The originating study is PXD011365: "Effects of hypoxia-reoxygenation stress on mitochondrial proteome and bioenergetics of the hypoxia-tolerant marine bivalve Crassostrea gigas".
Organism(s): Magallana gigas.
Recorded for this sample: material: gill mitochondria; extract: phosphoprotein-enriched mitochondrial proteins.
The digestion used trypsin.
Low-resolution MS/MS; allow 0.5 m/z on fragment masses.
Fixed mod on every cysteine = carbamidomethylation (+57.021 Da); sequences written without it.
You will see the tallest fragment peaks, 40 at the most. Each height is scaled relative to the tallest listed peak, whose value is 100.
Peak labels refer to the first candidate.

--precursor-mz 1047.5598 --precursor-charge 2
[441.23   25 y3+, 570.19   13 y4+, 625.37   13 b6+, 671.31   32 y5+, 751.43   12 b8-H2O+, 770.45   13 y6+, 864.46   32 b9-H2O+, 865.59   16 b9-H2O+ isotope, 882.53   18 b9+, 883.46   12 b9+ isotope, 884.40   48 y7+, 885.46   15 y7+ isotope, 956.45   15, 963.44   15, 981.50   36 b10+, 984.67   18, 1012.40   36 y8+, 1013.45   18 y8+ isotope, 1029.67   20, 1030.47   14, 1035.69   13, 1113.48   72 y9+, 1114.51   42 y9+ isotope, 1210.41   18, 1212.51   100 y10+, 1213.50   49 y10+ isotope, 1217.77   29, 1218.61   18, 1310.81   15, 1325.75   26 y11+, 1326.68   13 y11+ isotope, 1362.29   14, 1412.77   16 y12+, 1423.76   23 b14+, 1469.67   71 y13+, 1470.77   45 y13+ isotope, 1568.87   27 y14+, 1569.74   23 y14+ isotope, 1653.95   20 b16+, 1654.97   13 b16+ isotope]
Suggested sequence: ILEGIVGSIVTQNVTEYMK
Assignment confidence: 99%
Cleavages seen: 12 of 18; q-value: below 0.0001; Precursor neutral mass: 2093.105 Da